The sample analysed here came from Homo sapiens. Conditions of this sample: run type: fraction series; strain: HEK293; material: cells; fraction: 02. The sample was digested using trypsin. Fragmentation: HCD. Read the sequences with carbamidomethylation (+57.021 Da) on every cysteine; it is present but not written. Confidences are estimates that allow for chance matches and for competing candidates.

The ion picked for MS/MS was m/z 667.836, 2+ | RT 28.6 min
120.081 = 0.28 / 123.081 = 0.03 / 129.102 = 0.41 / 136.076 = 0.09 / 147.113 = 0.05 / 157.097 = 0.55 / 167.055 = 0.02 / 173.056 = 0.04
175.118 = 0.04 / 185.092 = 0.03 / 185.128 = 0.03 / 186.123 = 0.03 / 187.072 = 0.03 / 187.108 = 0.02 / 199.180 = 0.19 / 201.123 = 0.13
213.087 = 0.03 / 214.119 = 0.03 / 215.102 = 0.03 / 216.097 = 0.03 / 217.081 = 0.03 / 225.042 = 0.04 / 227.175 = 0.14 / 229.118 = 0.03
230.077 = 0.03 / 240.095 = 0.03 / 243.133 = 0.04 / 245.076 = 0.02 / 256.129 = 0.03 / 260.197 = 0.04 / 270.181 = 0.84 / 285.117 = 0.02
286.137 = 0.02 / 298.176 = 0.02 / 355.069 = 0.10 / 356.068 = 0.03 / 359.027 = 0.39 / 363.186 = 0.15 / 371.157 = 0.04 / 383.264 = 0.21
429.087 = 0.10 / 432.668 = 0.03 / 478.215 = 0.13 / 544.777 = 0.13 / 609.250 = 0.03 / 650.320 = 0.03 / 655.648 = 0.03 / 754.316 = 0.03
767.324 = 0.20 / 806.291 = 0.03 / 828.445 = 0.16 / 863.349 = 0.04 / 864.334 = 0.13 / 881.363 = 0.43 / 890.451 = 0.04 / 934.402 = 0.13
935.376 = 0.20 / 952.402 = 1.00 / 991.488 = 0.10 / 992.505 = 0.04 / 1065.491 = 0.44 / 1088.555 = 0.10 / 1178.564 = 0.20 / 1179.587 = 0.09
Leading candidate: [+43.0058]-ILIANTGMDTDK
Posterior probability: 0.99
PTMs: carbamylation on the N-terminus | Monoisotopic mass: 1333.6548 Da | Share of listed intensity explained: 68% | Backbone bonds with an ion: 9 of 11 | Protein: T-complex protein 1 subunit beta (CCT2, P78371) | Protein positions: 237-248 | Neutral mass: 1333.657 Da | Residues the ladder does not order: T6-G7, T10-D11
Ion assignments:
129.102  a1
147.113  y1
157.097  b1
185.128  IA internal
199.180  LI-28 internal
216.097  NT internal
217.081  DT internal
227.175  LI internal
270.181  b2
363.186  y3
383.264  b3
432.668  y8-17^2+
478.215  y4
609.250  y5
767.324  y7
863.349  y8-18
864.334  y8-17
881.363  y8
934.402  y9-18
935.376  y9-17
952.402  y9
1065.491  y10
1178.564  y11